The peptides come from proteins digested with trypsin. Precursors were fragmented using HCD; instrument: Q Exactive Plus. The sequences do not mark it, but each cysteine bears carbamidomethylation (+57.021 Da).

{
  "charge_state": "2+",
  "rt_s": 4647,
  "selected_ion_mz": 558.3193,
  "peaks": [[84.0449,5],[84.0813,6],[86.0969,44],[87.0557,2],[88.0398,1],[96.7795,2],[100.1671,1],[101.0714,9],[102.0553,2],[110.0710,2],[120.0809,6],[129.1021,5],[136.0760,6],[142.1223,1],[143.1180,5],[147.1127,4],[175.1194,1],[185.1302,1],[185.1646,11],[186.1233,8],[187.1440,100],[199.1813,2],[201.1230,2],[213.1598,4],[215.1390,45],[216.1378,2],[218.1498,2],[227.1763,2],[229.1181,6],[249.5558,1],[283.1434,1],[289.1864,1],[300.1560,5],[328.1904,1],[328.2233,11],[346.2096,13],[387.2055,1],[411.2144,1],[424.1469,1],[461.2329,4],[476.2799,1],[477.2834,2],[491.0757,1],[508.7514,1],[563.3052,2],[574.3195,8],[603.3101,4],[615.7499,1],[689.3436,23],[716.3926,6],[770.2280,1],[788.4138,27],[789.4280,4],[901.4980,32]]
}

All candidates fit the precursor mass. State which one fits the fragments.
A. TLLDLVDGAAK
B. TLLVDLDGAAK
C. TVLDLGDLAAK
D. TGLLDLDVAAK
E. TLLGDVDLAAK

B, that is, TLLVDLDGAAK.

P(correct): 99%
Peak labels: 147.11: y1 +K | 218.15: y2 +A | 289.19: y3 +A | 346.21: y4 +G | 461.23: y5 +D | 574.32: y6 +L | 689.34: y7 +D | 788.41: y8 +V | 901.50: y9 +L | 215.14: b2 +TL | 328.22: b3 +L | 129.10: y1-H2O | 201.12: y2-NH3 | 187.14: a2 | 185.16: LV-CO internal | 199.18: LL-CO internal | 213.16: LV internal | 227.18: LL internal | 229.12: DL internal | 84.08: imm. K-NH3 | 86.10: imm. L/I | 88.04: imm. D